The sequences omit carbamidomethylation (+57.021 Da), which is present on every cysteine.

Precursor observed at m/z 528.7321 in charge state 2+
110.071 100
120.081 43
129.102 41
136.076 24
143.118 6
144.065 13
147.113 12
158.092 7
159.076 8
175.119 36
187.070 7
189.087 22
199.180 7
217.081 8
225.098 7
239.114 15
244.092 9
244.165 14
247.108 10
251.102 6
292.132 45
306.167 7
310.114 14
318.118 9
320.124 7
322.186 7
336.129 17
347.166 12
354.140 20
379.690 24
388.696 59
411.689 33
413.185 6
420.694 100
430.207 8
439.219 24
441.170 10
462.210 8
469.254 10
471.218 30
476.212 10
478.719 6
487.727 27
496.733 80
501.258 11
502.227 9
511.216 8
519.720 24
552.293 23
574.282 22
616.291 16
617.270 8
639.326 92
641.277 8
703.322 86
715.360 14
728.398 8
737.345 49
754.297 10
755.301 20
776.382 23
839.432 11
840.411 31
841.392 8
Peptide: DTHSM[Oxidation]FFR
Confidence in the match: 0.99
PTMs: oxidation on M5
Backbone bonds with an ion: 7 of 7
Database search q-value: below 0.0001
Protein match: Dolichyl-diphosphooligosaccharide--protein glycosyltransferase 48 kDa subunit (ddost, A0A2U9BYS6)
Measured neutral mass: 1055.450 Da
Order not shown by the fragments: none
Fragment annotation: 175.119 y1 | 322.186 y2 | 469.254 y3 | 616.291 y4 | 703.322 y5 | 420.694 y6++ | 471.218 y7++ | 217.081 b2 | 354.140 b3 | 441.170 b4 | 158.092 y1-NH3 | 552.293 y4-CH4SO | 639.326 y5-CH4SO | 776.382 y6-CH4SO | 388.696 y6-CH4SO++ | 411.689 y6-H2O++ | 439.219 y7-CH4SO++ | 462.210 y7-H2O++ | 336.129 b3-H2O | 189.087 a2 | 496.733 parent-CH4SO++ | 519.720 parent-H2O++ | 110.071 imm(H) | 120.081 imm(F)

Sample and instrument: The sample is from Scophthalmus maximus. Sample details: material: liver lipid droplets; time: 48 hours post-injection; treatment: PBS injection (control). For digestion, trypsin was used. Instrument used: Q Exactive HF. Fragmentation used: HCD.